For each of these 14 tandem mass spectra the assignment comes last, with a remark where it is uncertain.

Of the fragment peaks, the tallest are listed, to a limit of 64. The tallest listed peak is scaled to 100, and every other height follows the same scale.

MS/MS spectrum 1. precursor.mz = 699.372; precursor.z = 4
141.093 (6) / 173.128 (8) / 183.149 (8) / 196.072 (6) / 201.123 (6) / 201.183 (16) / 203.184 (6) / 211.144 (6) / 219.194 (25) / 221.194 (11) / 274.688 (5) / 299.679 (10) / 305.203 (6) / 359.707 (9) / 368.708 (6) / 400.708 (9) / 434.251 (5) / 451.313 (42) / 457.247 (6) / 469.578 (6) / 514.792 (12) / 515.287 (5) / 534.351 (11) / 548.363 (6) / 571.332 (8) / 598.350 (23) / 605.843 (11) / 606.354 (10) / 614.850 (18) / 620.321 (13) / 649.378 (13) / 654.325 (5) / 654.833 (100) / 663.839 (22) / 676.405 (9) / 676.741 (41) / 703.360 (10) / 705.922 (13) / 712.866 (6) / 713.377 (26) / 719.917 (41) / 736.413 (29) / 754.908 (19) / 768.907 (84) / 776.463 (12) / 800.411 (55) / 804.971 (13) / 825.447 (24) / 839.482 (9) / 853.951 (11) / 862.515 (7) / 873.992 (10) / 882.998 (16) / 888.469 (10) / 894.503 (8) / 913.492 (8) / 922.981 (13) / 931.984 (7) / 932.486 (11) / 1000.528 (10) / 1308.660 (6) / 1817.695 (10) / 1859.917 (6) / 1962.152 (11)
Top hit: no peptide assigned

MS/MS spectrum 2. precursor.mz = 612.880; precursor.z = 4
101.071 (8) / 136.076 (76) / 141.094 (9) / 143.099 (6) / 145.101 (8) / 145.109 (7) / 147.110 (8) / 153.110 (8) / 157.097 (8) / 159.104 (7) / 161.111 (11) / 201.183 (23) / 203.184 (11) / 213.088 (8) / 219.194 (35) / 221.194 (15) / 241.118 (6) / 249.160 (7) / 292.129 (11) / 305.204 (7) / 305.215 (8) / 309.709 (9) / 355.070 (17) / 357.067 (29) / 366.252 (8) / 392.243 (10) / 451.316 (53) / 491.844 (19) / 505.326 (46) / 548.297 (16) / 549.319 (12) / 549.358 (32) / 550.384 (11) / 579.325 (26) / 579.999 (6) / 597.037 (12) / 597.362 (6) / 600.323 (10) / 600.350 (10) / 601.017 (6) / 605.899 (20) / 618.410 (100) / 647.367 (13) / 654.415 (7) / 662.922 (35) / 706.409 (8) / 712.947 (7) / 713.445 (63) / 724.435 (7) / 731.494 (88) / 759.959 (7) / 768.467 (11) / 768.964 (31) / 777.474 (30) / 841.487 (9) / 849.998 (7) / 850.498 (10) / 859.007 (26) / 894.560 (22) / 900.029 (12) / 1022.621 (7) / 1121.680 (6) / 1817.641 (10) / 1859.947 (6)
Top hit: (+304.21)-SILLYQTNLDK(+304.21)VK(+304.21) with an M+1 precursor [99%]
Fragment assignments:
m/z 451.316: y1
m/z 550.384: y2
m/z 491.844: y3²⁺
m/z 549.358: y4²⁺
m/z 605.899: y5²⁺
m/z 662.922: y6²⁺
m/z 713.445: y7²⁺
m/z 777.474: y8²⁺
m/z 859.007: y9²⁺
m/z 392.243: b1
m/z 505.326: b2
m/z 618.410: b3
m/z 731.494: b4
m/z 894.560: b5
m/z 1022.621: b6
m/z 768.467: y8-H2O²⁺
m/z 768.964: y8-NH3²⁺
m/z 849.998: y9-H2O²⁺
m/z 850.498: y9-NH3²⁺
m/z 292.129: int YQ
m/z 101.071: imm. Q
m/z 136.076: imm. Y
m/z 305.215: whole tag

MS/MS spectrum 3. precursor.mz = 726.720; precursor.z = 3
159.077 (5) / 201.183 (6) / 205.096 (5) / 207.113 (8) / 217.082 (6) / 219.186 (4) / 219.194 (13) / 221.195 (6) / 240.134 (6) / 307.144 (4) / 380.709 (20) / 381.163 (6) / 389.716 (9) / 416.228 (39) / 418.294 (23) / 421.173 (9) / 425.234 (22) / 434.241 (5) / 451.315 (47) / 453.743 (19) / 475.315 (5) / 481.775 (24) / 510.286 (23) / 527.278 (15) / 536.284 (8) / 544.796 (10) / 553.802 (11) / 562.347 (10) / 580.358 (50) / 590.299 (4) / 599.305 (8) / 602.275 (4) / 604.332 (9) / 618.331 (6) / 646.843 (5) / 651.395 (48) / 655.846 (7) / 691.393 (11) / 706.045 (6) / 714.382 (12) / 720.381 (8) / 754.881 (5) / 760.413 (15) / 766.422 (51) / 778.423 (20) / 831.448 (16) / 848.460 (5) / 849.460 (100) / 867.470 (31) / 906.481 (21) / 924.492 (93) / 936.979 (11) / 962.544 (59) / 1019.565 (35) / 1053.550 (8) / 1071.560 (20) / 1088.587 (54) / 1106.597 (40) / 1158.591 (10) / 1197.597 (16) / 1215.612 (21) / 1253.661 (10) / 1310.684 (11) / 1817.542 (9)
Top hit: (+304.21)-IGSESALGSFGTDAEK(+304.21) with an M+1 precursor [99%]
Fragment assignments:
m/z 451.315: y1
m/z 580.358: y2
m/z 651.395: y3
m/z 766.422: y4
m/z 867.470: y5
m/z 434.241: y5²⁺
m/z 924.492: y6
m/z 1071.560: y7
m/z 536.284: y7²⁺
m/z 1158.591: y8
m/z 1215.612: y9
m/z 418.294: b1
m/z 475.315: b2
m/z 562.347: b3
m/z 691.393: b4
m/z 778.423: b5
m/z 849.460: b6
m/z 962.544: b7
m/z 1019.565: b8
m/z 1106.597: b9
m/z 1253.661: b10
m/z 1310.684: b11
m/z 425.234: y5-H2O²⁺
m/z 906.481: y6-H2O
m/z 453.743: y6-H2O²⁺
m/z 1053.550: y7-H2O
m/z 527.278: y7-H2O²⁺
m/z 1197.597: y9-H2O
m/z 599.305: y9-H2O²⁺
m/z 655.846: y10-H2O²⁺
m/z 760.413: b5-H2O
m/z 831.448: b6-H2O
m/z 1088.587: b9-H2O
m/z 720.381: p-H2O³⁺
m/z 159.077: int SA
m/z 205.096: int FG
m/z 217.082: int SE
m/z 421.173: int FGTD

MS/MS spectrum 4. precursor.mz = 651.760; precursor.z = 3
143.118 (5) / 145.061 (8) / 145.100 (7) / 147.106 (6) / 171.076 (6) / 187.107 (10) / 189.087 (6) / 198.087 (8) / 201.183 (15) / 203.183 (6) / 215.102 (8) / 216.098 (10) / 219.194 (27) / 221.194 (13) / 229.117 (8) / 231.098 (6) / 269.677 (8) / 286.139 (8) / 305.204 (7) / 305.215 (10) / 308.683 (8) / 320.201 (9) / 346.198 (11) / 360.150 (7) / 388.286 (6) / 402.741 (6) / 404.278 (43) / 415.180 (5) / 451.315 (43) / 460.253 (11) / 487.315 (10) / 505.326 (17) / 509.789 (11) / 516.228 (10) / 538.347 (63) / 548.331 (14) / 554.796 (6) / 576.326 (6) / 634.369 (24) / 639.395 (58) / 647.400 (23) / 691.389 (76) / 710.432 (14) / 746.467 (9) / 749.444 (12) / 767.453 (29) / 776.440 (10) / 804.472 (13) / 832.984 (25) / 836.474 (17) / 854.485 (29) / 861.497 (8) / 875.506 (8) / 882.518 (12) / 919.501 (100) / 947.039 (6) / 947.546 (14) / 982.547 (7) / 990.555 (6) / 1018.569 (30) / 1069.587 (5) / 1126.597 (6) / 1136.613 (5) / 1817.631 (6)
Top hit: unidentified

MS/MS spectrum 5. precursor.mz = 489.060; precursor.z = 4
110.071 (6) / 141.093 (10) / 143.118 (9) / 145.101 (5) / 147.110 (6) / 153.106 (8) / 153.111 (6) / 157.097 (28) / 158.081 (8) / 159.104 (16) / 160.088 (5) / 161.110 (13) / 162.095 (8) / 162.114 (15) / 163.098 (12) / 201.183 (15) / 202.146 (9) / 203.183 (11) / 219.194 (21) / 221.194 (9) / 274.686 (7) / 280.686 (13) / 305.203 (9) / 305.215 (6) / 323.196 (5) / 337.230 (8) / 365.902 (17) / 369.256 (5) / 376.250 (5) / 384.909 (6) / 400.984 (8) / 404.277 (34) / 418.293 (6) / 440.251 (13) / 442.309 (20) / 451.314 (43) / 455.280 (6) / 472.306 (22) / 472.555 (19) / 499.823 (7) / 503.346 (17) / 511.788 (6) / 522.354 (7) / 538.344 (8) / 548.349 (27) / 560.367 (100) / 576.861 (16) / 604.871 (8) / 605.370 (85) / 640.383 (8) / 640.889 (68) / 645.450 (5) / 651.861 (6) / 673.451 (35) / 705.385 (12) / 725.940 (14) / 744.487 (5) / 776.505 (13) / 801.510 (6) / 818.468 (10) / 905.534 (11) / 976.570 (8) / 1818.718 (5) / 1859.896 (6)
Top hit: (+304.21)-VVGIAGGPDK(+304.21)K(+304.21) [99%]
Fragment assignments:
m/z 451.314: y1
m/z 442.309: y2²⁺
m/z 499.823: y3²⁺
m/z 548.349: y4²⁺
m/z 365.902: y4³⁺
m/z 576.861: y5²⁺
m/z 384.909: y5³⁺
m/z 605.370: y6²⁺
m/z 640.889: y7²⁺
m/z 725.940: y9²⁺
m/z 404.277: b1
m/z 503.346: b2
m/z 560.367: b3
m/z 673.451: b4
m/z 744.487: b5
m/z 801.510: b6
m/z 645.450: a4
m/z 157.097: int VG
m/z 305.215: whole tag

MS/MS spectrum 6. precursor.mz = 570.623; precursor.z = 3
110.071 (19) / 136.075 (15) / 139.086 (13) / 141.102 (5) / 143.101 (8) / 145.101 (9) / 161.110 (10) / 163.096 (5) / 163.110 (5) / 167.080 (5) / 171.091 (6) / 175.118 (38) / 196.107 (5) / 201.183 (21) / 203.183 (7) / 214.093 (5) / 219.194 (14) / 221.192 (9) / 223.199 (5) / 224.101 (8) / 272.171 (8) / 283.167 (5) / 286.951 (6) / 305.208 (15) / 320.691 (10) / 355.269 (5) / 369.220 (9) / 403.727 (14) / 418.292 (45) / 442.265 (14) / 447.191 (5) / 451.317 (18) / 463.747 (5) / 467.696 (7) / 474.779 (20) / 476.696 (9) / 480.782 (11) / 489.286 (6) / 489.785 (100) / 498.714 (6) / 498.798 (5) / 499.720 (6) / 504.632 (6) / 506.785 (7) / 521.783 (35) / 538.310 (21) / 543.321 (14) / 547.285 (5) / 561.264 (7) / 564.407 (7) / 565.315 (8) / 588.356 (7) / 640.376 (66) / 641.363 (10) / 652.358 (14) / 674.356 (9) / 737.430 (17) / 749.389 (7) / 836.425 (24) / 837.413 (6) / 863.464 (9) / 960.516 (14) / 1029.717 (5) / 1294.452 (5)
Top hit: (+304.21)-LM(+15.99)SPGS(+79.97)PPSAIPR [98%]
Fragment assignments:
m/z 175.118: y1
m/z 272.171: y2
m/z 543.321: y5
m/z 640.376: y6
m/z 320.691: y6²⁺
m/z 737.430: y7
m/z 369.220: y7²⁺
m/z 418.292: b1
m/z 652.358: b3
m/z 403.727: y8-H3PO4²⁺
m/z 863.464: y9-H3PO4
m/z 960.516: y10-H3PO4
m/z 588.356: b3-CH4SO
m/z 305.208: whole tag

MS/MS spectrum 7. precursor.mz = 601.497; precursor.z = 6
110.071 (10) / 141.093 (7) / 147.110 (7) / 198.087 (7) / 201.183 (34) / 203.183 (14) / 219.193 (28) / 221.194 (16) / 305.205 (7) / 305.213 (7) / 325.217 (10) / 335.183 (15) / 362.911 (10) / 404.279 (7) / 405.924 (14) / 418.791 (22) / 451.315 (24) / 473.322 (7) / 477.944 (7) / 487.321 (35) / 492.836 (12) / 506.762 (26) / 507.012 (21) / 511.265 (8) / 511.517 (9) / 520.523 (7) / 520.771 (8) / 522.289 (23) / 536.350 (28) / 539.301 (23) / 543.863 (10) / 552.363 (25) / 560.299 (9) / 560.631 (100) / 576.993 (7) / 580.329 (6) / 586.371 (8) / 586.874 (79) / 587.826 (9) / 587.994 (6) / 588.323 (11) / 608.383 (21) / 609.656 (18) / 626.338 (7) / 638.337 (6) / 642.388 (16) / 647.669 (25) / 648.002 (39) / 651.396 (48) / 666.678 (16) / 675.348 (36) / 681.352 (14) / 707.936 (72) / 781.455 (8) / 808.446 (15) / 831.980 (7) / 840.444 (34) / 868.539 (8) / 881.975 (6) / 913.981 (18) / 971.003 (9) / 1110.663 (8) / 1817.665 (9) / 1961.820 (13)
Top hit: (+304.21)-VK(+304.21)HLESM(+15.99)DDFNTM(+15.99)LETSK(+304.21)TK(+304.21) with an M+1 precursor [98%]
Fragment assignments:
m/z 451.315: y1
m/z 552.363: y2
m/z 492.836: y3²⁺
m/z 536.350: y4²⁺
m/z 586.874: y5²⁺
m/z 651.396: y6²⁺
m/z 707.936: y7²⁺
m/z 781.455: y8²⁺
m/z 831.980: y9²⁺
m/z 404.279: b1
m/z 418.791: b2²⁺
m/z 487.321: b3²⁺
m/z 325.217: b3³⁺
m/z 543.863: b4²⁺
m/z 362.911: b4³⁺
m/z 608.383: b5²⁺
m/z 405.924: b5³⁺
m/z 522.289: b8³⁺
m/z 840.444: b9²⁺
m/z 560.631: b9³⁺
m/z 913.981: b10²⁺
m/z 609.656: b10³⁺
m/z 971.003: b11²⁺
m/z 647.669: b11³⁺
m/z 681.352: b12³⁺
m/z 642.388: y6-H2O²⁺
m/z 110.071: imm. H
m/z 305.213: whole tag
m/z 648.002: b11³⁺ M+1

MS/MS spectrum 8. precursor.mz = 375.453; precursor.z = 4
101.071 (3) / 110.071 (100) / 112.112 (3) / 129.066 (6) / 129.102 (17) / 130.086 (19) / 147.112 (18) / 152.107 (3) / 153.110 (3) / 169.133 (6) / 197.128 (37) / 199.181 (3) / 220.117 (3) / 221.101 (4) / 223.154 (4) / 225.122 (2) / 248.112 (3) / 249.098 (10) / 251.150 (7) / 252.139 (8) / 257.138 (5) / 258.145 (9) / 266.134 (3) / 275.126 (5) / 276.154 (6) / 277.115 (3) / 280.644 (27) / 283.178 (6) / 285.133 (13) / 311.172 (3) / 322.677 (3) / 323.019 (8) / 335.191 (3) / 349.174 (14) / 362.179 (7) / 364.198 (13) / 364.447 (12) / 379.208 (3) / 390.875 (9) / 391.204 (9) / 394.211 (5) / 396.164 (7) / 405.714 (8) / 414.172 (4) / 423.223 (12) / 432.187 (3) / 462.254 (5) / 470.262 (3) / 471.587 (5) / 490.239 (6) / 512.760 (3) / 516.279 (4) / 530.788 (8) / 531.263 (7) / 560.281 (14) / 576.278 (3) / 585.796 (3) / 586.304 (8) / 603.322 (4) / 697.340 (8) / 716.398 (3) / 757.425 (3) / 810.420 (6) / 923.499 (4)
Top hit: unidentified

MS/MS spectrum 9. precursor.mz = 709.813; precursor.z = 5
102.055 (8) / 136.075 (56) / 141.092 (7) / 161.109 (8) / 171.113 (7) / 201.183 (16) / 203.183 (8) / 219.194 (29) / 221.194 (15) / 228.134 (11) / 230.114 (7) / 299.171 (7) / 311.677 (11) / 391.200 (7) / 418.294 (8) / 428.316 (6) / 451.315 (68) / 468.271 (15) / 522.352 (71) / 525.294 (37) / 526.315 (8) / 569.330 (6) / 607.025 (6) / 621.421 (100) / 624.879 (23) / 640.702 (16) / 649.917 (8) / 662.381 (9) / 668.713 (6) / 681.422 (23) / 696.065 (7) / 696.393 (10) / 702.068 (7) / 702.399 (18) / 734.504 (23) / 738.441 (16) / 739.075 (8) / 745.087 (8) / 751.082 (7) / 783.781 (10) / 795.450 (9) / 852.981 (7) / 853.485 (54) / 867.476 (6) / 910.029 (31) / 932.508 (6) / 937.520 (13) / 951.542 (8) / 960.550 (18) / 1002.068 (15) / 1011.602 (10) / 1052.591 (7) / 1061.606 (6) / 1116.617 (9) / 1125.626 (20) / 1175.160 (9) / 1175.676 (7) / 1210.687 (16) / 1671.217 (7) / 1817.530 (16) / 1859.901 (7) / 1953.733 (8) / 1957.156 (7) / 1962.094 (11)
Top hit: (+304.21)-YGPPPK(+304.21)INTEITTTQVALNYIVAK(+304.21) with an M+1 precursor [98%]
Fragment assignments:
m/z 451.315: y1
m/z 522.352: y2
m/z 621.421: y3
m/z 734.504: y4
m/z 1011.602: y6
m/z 468.271: b1
m/z 525.294: b2
m/z 624.879: b6²⁺
m/z 681.422: b7²⁺
m/z 738.441: b8²⁺
m/z 853.485: b10²⁺
m/z 910.029: b11²⁺
m/z 960.550: b12²⁺
m/z 1061.606: b14²⁺
m/z 1125.626: b15²⁺
m/z 1175.160: b16²⁺
m/z 1210.687: b17²⁺
m/z 951.542: b12-H2O²⁺
m/z 1002.068: b13-H2O²⁺
m/z 1052.591: b14-H2O²⁺
m/z 1116.617: b15-H2O²⁺
m/z 171.113: int VA
m/z 228.134: int IN
m/z 230.114: int TQ
m/z 299.171: int QVA
m/z 391.200: int LNY
m/z 102.055: imm. E
m/z 136.075: imm. Y
m/z 1175.676: b16²⁺ M+1

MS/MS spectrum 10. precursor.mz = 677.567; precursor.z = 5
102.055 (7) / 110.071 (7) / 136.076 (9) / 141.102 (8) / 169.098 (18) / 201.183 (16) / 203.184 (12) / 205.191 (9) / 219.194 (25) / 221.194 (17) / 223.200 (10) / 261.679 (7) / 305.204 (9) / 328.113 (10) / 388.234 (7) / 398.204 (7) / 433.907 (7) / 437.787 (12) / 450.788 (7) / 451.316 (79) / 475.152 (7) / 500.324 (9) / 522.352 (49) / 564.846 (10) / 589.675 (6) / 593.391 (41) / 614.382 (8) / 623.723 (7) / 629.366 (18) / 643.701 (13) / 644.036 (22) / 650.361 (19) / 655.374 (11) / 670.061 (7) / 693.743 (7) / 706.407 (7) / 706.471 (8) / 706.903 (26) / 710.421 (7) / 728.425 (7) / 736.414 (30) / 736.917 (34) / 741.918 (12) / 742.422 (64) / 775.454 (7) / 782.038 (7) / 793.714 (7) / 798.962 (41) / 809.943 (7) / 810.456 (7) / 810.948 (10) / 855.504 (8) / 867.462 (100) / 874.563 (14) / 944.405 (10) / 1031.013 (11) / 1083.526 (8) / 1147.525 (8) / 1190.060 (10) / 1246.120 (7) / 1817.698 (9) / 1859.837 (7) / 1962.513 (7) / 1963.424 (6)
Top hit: (+304.21)-YK(+304.21)VEEVDFDPDDM(+15.99)TSLPAIAAK(+304.21) with an M+1 precursor [95%]
Fragment assignments:
m/z 451.316: y1
m/z 522.352: y2
m/z 261.679: y2²⁺
m/z 593.391: y3
m/z 706.471: y4
m/z 874.563: y6
m/z 437.787: y6²⁺
m/z 450.788: b2²⁺
m/z 500.324: b3²⁺
m/z 564.846: b4²⁺
m/z 629.366: b5²⁺
m/z 736.414: b7²⁺
m/z 809.943: b8²⁺
m/z 867.462: b9²⁺
m/z 1031.013: b12²⁺
m/z 1190.060: b15-NH3²⁺
m/z 141.102: int PA-CO
m/z 169.098: int PA
m/z 328.113: int DPD
m/z 475.152: int PDDM(+15.99)
m/z 102.055: imm. E
m/z 136.076: imm. Y
m/z 736.917: b7²⁺ M+1
m/z 810.456: b8²⁺ M+1
m/z 810.948: b8²⁺ M+2

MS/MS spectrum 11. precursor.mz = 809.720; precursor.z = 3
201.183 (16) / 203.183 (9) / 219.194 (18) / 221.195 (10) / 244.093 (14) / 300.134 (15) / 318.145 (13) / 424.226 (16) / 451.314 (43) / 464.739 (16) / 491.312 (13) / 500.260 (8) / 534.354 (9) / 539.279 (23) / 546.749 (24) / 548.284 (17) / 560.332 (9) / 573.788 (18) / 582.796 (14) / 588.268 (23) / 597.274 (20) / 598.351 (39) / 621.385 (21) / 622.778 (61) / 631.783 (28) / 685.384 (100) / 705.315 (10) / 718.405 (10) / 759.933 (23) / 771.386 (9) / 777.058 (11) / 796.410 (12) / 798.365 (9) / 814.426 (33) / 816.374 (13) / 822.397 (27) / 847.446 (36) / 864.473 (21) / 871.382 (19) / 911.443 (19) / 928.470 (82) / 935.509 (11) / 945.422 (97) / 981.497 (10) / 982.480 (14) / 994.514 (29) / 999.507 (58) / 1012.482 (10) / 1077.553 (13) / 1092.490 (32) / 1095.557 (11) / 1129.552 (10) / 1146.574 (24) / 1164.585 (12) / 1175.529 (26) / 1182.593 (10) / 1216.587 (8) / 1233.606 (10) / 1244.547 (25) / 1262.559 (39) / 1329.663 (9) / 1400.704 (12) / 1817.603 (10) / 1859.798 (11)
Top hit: none found

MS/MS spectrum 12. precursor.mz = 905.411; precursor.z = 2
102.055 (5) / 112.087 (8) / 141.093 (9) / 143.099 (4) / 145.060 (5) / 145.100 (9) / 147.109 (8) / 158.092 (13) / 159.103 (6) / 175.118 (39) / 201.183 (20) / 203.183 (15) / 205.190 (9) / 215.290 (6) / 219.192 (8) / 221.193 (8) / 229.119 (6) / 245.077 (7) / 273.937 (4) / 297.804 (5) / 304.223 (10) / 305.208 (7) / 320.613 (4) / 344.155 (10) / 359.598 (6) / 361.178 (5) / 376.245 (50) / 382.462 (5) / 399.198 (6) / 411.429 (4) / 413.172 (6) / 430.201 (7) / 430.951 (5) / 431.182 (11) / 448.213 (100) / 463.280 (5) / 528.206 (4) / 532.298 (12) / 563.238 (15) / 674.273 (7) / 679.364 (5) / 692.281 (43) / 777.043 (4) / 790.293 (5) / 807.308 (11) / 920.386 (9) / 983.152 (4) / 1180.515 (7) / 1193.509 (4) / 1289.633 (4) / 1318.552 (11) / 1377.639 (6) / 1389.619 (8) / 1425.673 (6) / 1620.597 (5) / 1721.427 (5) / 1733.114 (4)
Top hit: (+304.21)-ASS(+79.97)FLLDEDSGER [95%]; or (+304.21)-AS(+79.97)SFLLDEDSGER [5%]
Fragment assignments (first sequence):
m/z 175.118: y1
m/z 361.178: y3
m/z 448.213: y4
m/z 563.238: y5
m/z 692.281: y6
m/z 807.308: y7
m/z 920.386: y8
m/z 674.273: y11²⁺
m/z 376.245: b1
m/z 463.280: b2
m/z 158.092: y1-NH3
m/z 344.155: y3-NH3
m/z 430.201: y4-H2O
m/z 431.182: y4-NH3
m/z 532.298: b3-H3PO4
m/z 679.364: b4-H3PO4
m/z 145.060: int SG
m/z 229.119: int LD
m/z 245.077: int DE
m/z 102.055: imm. E
m/z 112.087: imm. R-NH3
m/z 305.208: whole tag

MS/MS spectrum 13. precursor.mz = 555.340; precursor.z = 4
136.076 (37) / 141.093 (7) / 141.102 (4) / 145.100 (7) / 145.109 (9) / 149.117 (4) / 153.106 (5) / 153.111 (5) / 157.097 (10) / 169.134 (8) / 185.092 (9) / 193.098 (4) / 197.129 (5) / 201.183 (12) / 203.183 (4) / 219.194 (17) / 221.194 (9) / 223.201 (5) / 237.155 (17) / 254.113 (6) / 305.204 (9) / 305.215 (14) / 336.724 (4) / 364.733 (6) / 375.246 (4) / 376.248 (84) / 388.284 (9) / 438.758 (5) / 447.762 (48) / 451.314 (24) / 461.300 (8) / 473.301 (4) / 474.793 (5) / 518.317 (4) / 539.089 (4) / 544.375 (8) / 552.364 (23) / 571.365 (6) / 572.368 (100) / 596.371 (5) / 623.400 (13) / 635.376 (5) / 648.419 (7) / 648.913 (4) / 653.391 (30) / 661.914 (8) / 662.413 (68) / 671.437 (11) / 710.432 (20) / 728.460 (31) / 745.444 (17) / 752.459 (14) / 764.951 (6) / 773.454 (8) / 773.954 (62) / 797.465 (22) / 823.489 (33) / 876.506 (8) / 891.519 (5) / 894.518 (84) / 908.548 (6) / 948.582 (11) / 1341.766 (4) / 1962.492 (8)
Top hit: (+304.21)-APVVGYK(+304.21)PSSATK(+304.21) with an M+1 precursor [99%]
Fragment assignments:
m/z 451.314: y1
m/z 552.364: y2
m/z 623.400: y3
m/z 710.432: y4
m/z 797.465: y5
m/z 894.518: y6
m/z 447.762: y6²⁺
m/z 745.444: y8²⁺
m/z 773.954: y9²⁺
m/z 823.489: y10²⁺
m/z 376.248: b1
m/z 473.301: b2
m/z 572.368: b3
m/z 671.437: b4
m/z 728.460: b5
m/z 891.519: b6
m/z 662.413: b7²⁺
m/z 876.506: y6-H2O
m/z 438.758: y6-H2O²⁺
m/z 764.951: y9-H2O²⁺
m/z 544.375: a3
m/z 157.097: int VG
m/z 169.134: int PV-CO
m/z 185.092: int PS
m/z 197.129: int PV
m/z 596.371: int YK(+304.21)
m/z 653.391: int GYK(+304.21)
m/z 752.459: int VGYK(+304.21)
m/z 948.582: int PVVGYK(+304.21)
m/z 136.076: imm. Y
m/z 305.215: whole tag

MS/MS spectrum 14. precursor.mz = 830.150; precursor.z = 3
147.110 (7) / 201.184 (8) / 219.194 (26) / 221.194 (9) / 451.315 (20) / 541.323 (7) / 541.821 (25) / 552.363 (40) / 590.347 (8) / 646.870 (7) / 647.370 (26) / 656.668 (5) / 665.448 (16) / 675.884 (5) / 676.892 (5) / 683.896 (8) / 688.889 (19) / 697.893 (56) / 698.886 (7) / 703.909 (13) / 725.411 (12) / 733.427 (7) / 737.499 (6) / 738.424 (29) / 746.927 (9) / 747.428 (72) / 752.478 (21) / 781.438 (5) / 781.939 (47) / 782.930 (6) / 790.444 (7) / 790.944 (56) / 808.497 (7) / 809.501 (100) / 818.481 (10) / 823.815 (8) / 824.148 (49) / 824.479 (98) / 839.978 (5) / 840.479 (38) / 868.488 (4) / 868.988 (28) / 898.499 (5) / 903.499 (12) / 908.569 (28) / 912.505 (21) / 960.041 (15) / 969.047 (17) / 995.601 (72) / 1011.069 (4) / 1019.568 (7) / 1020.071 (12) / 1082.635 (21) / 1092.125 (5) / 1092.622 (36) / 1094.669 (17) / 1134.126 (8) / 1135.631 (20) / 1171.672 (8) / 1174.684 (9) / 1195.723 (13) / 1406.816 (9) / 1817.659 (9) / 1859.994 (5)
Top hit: (+304.21)-K(+304.21)GSSNPNTVSVGSITK(+304.21) [99%]
Fragment assignments:
m/z 451.315: y1
m/z 552.363: y2
m/z 665.448: y3
m/z 752.478: y4
m/z 809.501: y5
m/z 908.569: y6
m/z 995.601: y7
m/z 1094.669: y8
m/z 1195.723: y9
m/z 1406.816: y11
m/z 703.909: y11²⁺
m/z 1082.635: b5
m/z 541.821: b5²⁺
m/z 590.347: b6²⁺
m/z 647.370: b7²⁺
m/z 697.893: b8²⁺
m/z 747.428: b9²⁺
m/z 790.944: b10²⁺
m/z 840.479: b11²⁺
m/z 868.988: b12²⁺
m/z 912.505: b13²⁺
m/z 969.047: b14²⁺
m/z 1019.568: b15²⁺
m/z 646.870: y10-NH3²⁺
m/z 688.889: b8-H2O²⁺
m/z 738.424: b9-H2O²⁺
m/z 781.939: b10-H2O²⁺
m/z 903.499: b13-H2O²⁺
m/z 960.041: b14-H2O²⁺
m/z 824.148: p-H2O³⁺
m/z 824.479: p-NH3³⁺
m/z 1020.071: b15²⁺ M+1

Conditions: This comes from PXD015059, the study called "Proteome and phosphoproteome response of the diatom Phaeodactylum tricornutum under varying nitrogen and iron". The biological material was derived from Phaeodactylum tricornutum. Trypsin digestion, iTRAQ 8-plex labelling, fractionation, IMAC phosphopeptide enrichment for phospho runs, LC-MS/MS on LTQ Orbitrap Velos or Velos Pro. Instrument of acquisition: LTQ Orbitrap Velos.